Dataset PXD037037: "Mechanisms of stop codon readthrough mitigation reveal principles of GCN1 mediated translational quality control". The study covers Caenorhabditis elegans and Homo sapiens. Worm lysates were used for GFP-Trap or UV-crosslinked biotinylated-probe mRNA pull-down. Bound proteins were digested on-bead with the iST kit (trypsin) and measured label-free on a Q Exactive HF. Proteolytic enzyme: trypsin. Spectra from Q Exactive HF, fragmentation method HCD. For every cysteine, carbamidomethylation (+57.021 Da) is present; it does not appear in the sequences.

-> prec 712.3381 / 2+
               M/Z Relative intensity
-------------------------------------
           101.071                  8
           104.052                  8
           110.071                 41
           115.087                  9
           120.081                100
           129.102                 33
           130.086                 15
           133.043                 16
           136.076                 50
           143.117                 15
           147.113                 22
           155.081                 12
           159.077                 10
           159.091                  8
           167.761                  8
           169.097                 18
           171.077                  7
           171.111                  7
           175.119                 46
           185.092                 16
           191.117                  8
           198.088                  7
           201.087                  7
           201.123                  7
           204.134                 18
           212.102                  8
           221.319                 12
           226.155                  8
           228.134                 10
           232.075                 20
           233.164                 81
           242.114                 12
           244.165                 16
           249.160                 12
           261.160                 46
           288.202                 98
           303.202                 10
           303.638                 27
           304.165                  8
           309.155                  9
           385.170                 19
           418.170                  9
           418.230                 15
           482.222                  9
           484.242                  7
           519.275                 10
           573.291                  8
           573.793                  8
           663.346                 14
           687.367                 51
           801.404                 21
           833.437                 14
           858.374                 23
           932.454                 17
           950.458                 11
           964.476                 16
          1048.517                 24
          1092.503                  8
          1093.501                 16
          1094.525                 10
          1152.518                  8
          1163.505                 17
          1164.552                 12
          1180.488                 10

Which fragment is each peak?
120.081: immonium F | 233.164: a(2) | 687.367: y(7) | 261.160: b(2) | 129.102: y(1)-H2O | 147.113: y(1) | 801.404: y(8) | 385.170: internal-PATD | 204.134: y(2) | 932.454: y(9) | 1163.505: y(11) | 133.043: immonium C(cam) | 130.086: y(1)-NH3 | 418.230: y(4) | 519.275: y(5) | 303.202: y(3) | 104.052: immonium M | 573.291: y(6)-NH3 | 484.242: internal-PATDV

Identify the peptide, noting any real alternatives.
LFACMNPATDVGK
Confidence in the match: 0.99
Alternatives: none

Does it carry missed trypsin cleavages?
No.

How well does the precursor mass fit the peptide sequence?
From the calculated m/z, 712.3391, an error of -1.3 ppm follows.

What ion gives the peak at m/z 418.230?
It is y(4) at m/z 418.230: the last 4 residues (DVGK), charge 1+.

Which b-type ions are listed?
b2.